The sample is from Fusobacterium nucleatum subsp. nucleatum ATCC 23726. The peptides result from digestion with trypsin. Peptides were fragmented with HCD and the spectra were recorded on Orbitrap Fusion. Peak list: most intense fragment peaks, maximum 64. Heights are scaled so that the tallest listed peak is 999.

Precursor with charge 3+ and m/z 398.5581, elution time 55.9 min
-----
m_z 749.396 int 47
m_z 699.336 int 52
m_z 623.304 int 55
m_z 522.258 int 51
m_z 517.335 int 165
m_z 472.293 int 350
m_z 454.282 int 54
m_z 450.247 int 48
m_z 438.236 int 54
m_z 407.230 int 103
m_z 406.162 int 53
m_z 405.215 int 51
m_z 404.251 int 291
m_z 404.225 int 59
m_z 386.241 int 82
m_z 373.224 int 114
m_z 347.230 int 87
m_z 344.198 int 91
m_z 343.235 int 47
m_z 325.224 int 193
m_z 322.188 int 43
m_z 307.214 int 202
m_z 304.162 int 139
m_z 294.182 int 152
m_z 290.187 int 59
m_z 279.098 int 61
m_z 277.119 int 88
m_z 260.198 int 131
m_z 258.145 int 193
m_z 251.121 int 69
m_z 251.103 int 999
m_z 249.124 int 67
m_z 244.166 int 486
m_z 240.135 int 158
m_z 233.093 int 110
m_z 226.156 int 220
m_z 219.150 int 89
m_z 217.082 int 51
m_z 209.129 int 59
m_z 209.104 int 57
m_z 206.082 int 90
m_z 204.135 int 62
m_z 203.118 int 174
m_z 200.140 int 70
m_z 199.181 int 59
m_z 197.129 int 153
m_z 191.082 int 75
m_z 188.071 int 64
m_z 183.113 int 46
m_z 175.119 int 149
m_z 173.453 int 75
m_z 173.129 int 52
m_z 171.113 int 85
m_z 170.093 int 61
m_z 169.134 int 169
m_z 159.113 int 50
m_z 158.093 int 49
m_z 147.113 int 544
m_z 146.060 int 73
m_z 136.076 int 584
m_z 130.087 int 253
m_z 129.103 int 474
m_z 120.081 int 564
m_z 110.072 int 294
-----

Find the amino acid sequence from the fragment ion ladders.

The precursor has m/z 398.5581 and charge 3+, which gives a neutral mass of 1192.652 Da.

Reading from the C-terminal end, the y series starts at water plus a proton (19.018):
y1 147.113: +128.095 = K
y2 244.166: +97.053 = P
y3 407.230: +163.064 = Y
y4 522.258: +115.028 = D
y5 623.304: +101.046 = T
From the last y ion to the intact peptide (MH+): 570.36 = a gap (residues unknown)

Reading from the N-terminal end, the b series starts at a proton (1.007):
b2 226.156: +225.149 = a gap, perhaps K + P
b3 325.224: +99.068 = V
b4 472.293: +147.069 = F

From b 472.293, y 623.304 and the neutral mass: 99.07 = V

That gives {225.149}VFVTDYPK; these steps do not settle the rest.

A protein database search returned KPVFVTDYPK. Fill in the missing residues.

225.149 = KP (calculated 225.148)
Calculated mass 1192.649 Da; observed 1192.652 Da.

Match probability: 99%
Fragment annotation:
136.076: imm. Y
120.081: imm. F
147.113: y1
244.166: y2
129.103: y1-H2O
472.293: b4
130.087: y1-NH3
226.156: b2
307.214: b3-H2O
325.224: b3
407.230: y3
344.198: internal PVF
209.129: b2-NH3
623.304: y5
454.282: b4-H2O
522.258: y4